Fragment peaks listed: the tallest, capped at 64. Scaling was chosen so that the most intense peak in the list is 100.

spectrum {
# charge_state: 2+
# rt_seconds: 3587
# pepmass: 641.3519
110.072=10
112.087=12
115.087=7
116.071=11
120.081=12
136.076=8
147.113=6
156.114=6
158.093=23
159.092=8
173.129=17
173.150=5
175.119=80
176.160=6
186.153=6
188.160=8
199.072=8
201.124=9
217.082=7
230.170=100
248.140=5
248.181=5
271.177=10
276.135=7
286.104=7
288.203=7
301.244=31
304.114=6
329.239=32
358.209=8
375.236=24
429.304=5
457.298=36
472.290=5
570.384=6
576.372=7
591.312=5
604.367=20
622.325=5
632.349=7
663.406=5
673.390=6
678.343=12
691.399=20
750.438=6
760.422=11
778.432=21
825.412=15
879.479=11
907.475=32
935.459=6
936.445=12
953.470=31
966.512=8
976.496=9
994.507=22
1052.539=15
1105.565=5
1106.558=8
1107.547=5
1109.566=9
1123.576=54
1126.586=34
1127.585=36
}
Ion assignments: 175.119 y1, 288.203 y2, 375.236 y3, 591.312 y5, 678.343 y6, 825.412 y7, 953.470 y8, 329.239 b1, 457.298 b2, 604.367 b3, 691.399 b4, 778.432 b5, 907.475 b6, 994.507 b7, 158.093 y1-NH3, 271.177 y2-NH3, 358.209 y3-NH3, 935.459 y8-H2O, 936.445 y8-NH3, 673.390 b4-H2O, 760.422 b5-H2O, 976.496 b7-H2O, 301.244 a1, 429.304 a2, 576.372 a3, 663.406 a4, 750.438 a5, 879.479 a6, 966.512 a7, 632.349 precursor-H2O++, 173.129 int. SL-CO, 199.072 int. SE-H2O, 201.124 int. SL, 217.082 int. SE, 248.140 int. QF-CO, 276.135 int. QF, 286.104 int. SSE-H2O, 304.114 int. SSE, 112.087 Imm-R-NH3, 120.081 Imm-F, 230.170 intact tag
Proposed peptide: (tmt)-VQFSSESLR
How sure: very strong, 99%
Molecular formula: C53[13C]4H93N14[15N]O18
Calculated monoisotopic mass: 1280.6928 Da
Error: -2.7 ppm
Bond coverage: 8 of 8
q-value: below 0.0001
Measured neutral mass: 1280.689 Da

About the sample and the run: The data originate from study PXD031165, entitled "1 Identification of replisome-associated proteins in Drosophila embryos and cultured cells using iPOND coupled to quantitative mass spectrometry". organism=Drosophila melanogaster. Experimental condition: extract: iPOND streptavidin pull-down of EdU-labelled nascent chromatin; multiplexed conditions: EdU pulse and thymidine chase replicates. The digest was prepared with trypsin. How were the ions fragmented? By HCD.